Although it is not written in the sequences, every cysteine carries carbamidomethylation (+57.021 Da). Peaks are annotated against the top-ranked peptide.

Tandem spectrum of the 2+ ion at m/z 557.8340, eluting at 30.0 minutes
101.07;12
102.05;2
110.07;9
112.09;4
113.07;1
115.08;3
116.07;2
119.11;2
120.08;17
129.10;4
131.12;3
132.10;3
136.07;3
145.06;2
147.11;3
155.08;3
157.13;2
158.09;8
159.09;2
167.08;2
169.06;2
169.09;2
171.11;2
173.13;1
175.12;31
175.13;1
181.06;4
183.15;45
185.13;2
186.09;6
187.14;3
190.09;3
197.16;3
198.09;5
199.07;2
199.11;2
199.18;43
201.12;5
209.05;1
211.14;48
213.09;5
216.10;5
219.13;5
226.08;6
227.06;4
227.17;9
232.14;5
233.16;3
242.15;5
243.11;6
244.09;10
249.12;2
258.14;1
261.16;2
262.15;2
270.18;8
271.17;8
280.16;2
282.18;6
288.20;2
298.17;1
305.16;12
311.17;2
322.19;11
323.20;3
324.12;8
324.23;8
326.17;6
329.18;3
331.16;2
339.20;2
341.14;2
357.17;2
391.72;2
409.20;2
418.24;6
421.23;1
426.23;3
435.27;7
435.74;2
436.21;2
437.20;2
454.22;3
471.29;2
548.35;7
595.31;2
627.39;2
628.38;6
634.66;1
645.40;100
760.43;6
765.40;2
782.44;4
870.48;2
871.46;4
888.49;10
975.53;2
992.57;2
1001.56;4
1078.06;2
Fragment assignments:
175.12  y1 +R
322.19  y2 +F
435.27  y3 +I
548.35  y4 +L
645.40  y5 +P
323.20  y5^2
760.43  y6 +D
888.49  y7 +Q
1001.56  y8 +I
227.17  b2 +II
158.09  y1-NH3
305.16  y2-NH3
418.24  y3-NH3
628.38  y5-NH3
870.48  y7-H2O
871.46  y7-NH3
435.74  y7-H2O^2
199.18  a2
183.15  int(PL-CO)
211.14  int(PL)
213.09  int(DP)
216.10  int(QD-CO)
233.16  int(IF-CO)
242.15  int(IQ)
244.09  int(QD)
261.16  int(IF)
324.23  int(PLI)
326.17  int(DPL)
341.14  int(QDP)
357.17  int(IQD)
454.22  int(IQDP)
101.07  imm(Q)
112.09  imm(R-NH3)
120.08  imm(F)
Suggested sequence: IIQDPLIFR
Estimated probability: 99%
Modified residues: none | Theoretical neutral mass: 1113.6546 Da | Precursor mass error: -1.1 ppm | Intensity explained: 70% | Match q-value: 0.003 | Observed mass: 1113.653 Da | Peptide ends: one end was not made by the enzyme | Stretches of unproven order: none

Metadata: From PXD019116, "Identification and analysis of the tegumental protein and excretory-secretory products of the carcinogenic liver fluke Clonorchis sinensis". Species in the dataset: Rattus norvegicus and Clonorchis sinensis. The sample: time: adult stage. Proteins were subjected to digestion with trypsin. What were the spectra measured on? LTQ Orbitrap Elite.